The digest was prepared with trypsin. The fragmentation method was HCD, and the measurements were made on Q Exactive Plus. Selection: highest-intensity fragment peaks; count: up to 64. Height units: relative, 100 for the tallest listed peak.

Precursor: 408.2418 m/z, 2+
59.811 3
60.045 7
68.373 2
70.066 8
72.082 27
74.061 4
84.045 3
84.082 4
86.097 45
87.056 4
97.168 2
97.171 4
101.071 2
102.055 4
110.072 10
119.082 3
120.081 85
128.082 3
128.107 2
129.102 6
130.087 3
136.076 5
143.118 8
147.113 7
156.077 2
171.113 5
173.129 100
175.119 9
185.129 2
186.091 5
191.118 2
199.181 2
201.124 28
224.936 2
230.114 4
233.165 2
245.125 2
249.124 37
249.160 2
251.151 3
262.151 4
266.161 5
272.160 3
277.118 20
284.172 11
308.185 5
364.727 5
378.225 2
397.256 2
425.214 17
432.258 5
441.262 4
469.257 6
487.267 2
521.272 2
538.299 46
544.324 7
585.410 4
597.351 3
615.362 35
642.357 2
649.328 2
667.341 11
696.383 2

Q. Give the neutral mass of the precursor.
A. Neutral mass: 814.469 Da; formula: (m/z − 1.00728) × 2.

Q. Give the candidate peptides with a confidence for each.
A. SLAFLHK (99%)

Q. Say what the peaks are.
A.
60.05,a1
84.08,Imm-K-NH3
86.10,Imm-L/I
110.07,Imm-H
120.08,Imm-F
129.10,y1-H2O
130.09,y1-NH3
147.11,y1
173.13,a2
185.13,LA internal
201.12,b2
251.15,LH internal
266.16,y2-H2O
272.16,b3
284.17,y2
308.19,y5 2+
364.73,y6 2+
397.26,y3
469.26,AFLH internal
544.32,y4
615.36,y5

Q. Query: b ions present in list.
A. b2 and b3.

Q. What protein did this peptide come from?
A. Mitogen-activated protein kinase kinase kinase 4 (Mekk1, Q95YH7), residues 644 to 650.